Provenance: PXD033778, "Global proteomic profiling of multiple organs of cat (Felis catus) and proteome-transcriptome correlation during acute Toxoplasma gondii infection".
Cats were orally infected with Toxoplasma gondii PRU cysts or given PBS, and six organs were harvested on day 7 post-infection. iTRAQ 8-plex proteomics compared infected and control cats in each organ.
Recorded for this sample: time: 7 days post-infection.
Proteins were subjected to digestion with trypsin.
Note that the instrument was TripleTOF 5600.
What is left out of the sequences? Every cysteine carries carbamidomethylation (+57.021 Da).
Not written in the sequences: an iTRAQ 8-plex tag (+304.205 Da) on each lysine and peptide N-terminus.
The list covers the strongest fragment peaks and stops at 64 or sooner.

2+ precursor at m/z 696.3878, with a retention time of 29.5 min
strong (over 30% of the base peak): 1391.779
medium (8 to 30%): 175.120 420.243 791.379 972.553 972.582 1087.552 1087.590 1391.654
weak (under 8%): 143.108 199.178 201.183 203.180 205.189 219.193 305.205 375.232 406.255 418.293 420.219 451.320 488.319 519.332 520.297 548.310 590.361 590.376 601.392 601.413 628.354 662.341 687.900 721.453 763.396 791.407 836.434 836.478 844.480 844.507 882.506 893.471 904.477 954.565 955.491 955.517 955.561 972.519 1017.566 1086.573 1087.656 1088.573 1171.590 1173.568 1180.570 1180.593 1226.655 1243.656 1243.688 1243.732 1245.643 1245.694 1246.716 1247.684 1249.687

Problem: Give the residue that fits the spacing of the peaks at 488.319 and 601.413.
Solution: Gap: 113.094 | Match: leucine or isoleucine (L/I) | Residue mass: 113.084

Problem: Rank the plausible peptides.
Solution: DQGGELLSLR 0.99

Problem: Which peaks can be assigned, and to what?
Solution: p 1391.779, y9 972.553, b8-NH3 1087.552, b1 420.243, b5 791.379, y1 175.120, y9-NH3 955.517, b6 904.477, y5 601.413, y3 375.232, y8 844.480, b2 548.310, b4 662.341, b7 1017.566, y4 488.319, b8-H2O 1086.573, a5 763.396, a2 520.297

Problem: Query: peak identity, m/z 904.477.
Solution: What appears at m/z 904.477 is b6, namely the first 6 residues (DQGGEL), charge 1+.

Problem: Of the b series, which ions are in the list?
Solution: b1, b2, b4, b5, b6 and b7.

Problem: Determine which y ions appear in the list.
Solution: y1, y3, y4, y5, y8 and y9.